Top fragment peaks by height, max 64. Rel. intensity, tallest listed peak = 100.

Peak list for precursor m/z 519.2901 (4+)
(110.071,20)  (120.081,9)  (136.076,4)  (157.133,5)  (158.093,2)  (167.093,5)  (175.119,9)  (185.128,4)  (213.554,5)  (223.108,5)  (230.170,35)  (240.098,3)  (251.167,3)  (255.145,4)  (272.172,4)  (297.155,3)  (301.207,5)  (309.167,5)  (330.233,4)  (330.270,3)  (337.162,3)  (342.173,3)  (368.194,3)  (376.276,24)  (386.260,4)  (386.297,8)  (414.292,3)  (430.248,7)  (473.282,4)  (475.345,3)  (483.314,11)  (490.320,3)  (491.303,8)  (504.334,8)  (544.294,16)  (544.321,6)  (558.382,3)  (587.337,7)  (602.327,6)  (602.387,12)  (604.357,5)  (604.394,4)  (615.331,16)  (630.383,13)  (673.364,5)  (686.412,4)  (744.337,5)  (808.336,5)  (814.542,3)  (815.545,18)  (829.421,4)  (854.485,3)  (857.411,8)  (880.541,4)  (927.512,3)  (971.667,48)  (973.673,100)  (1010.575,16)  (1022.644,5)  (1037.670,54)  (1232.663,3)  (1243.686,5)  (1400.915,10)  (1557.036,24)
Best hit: [TMT6plex]-EANALAAGHPAQAVAINAR (prob. 98%)
Modifications: a TMT 6/10/11-plex tag on the N-terminus | Molecular formula: C86[13C]4H149N28[15N]O27 | Mass error: +1.5 ppm | Cleavages seen: 9 of 18 | Protein: Spectrin beta chain, non-erythrocytic 2 (SPTBN2, O15020) | Species: Homo sapiens | Order taken from the database: E1-A2, L5-G8, P10-A11, Q12-V14, I16-A18
Ions assigned:
110.071,imm H
158.093,y1-NH3
175.119,y1
230.170,whole tag
430.248,b2
473.282,y4
544.294,b3
544.321,y5
587.337,a4
615.331,b4
927.512,b8
1010.575,y10
1232.663,b11

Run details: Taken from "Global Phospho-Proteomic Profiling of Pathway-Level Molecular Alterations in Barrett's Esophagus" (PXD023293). Material from Homo sapiens was analysed. enzyme=trypsin. The measurements were made on Q Exactive HF-X. Where isotope peaks gave a fragment's charge, it was converted to its singly charged m/z.